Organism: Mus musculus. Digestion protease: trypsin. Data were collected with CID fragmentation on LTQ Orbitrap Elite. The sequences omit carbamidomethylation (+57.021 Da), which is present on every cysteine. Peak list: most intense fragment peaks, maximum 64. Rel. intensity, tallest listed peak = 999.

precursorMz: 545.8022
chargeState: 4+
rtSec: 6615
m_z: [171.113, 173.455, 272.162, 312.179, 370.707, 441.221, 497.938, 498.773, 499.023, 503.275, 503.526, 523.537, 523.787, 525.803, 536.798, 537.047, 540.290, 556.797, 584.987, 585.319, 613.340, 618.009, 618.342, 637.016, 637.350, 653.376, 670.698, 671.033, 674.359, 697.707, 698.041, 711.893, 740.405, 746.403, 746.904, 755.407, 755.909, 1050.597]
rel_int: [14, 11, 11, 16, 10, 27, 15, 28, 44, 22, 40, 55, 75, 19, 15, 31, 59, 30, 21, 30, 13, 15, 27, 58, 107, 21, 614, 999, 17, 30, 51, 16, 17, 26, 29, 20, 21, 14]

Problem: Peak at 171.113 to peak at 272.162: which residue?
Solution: Taking the difference yields 101.049, in agreement with threonine (T), residue mass 101.048.

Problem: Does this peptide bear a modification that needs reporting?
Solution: Nope.

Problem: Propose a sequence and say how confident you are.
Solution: AVTGVERIELPQFSIVEHR (very high)

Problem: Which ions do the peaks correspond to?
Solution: {"312.18": "y2 +HR", "441.22": "y3 +E", "540.29": "y4 +V", "653.38": "y5 +I", "740.41": "y6 +S", "370.71": "y6++", "556.80": "y9++ +PQF", "613.34": "y10++ +L", "584.99": "y14+++", "618.01": "y15+++ +V", "637.02": "y16+++ +G", "670.70": "y17+++ +T", "503.28": "y17++++", "171.11": "b2 +AV", "272.16": "b3 +T", "1050.60": "b10-H2O", "525.80": "b10-H2O++", "711.89": "b13-H2O++", "755.41": "b14-H2O++", "503.53": "y17++++ 13C", "585.32": "y14+++ 13C", "618.34": "y15+++ 13C", "637.35": "y16+++ 13C", "671.03": "y17+++ 13C", "755.91": "b14-H2O++ 13C"}